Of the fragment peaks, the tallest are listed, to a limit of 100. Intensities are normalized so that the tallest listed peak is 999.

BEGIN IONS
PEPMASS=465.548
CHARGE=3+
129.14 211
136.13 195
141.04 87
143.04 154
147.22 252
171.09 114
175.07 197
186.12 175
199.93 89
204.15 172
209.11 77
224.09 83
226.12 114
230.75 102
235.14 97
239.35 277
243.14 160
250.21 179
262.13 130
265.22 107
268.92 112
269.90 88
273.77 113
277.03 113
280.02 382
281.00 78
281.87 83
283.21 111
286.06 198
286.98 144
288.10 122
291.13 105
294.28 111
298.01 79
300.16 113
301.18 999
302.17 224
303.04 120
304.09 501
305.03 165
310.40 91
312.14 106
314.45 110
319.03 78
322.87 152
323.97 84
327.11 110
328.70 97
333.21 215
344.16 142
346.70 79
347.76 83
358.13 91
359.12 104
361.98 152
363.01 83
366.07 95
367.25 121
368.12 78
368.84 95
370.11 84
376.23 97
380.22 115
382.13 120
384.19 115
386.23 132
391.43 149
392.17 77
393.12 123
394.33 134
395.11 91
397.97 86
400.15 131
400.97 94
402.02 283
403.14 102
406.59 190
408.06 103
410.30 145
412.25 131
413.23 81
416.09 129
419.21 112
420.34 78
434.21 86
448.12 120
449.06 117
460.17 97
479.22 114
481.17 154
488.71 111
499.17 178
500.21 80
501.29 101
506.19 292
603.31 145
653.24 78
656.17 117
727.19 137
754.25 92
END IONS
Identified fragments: y3 (301.18), y1 (147.22), y2 (204.15), b2 (243.14), b7 (754.25), b3-H2O (392.17)
Peptide: KNS[Phospho]ETGGAAPTPGK (0.75); or KNSET[Phospho]GGAAPTPGK (0.20)
Protein's organism: Mus musculus
Neutral mass: 1393.622 Da

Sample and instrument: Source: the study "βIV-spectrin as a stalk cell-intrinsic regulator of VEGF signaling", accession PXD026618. The sample originates from Mus musculus. Recorded for this sample: material: endothelial cells; extract: phosphopeptide enrichment, TiO2. The mass spectrometer used for acquisition was Orbitrap Fusion Lumos. Fragment m/z values are accurate only to about 0.5.